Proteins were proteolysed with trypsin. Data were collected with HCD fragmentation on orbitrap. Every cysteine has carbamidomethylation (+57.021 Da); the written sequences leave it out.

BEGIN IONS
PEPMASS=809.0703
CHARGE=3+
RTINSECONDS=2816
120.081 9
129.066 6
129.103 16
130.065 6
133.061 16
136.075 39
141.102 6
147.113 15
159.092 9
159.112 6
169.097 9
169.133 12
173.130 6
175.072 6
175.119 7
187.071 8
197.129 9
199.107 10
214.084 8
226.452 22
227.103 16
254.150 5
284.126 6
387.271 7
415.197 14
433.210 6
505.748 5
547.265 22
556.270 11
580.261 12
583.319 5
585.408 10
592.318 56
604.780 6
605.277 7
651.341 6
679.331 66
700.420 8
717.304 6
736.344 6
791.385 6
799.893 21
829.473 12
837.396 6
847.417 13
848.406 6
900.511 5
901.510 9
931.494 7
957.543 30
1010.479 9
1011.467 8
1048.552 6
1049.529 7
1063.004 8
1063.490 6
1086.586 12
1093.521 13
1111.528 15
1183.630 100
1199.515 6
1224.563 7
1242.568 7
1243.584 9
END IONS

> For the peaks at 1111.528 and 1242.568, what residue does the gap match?
Observed 131.040, residue mass 131.040, matched to methionine (M).

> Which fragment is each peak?
129.066: internal-GA; 136.075: Imm-Y; 141.102: internal-PA-CO; 159.092: Imm-W; 169.097: internal-PA; 169.133: internal-VP-CO; 175.119: y1; 187.071: internal-EG; 197.129: internal-VP; 199.107: internal-PE-CO; 227.103: internal-PE; 284.126: internal-PEG; 387.271: y3; 433.210: internal-PAYT; 505.748: b9++; 547.265: b10-H2O++; 556.270: b10++; 580.261: b5; 583.319: y11-H2O++; 585.408: y5; 592.318: y11++; 679.331: b6; 829.473: y7; 847.417: b8; 900.511: y8; 957.543: y9; 1010.479: b9; 1011.467: b19-NH3++; 1086.586: y10; 1093.521: b10-H2O; 1111.528: b10; 1183.630: y11; 1224.563: b11-H2O; 1242.568: b11

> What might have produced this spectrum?
AHGWQVPAYTMPEGAEDVVVLR, 0.99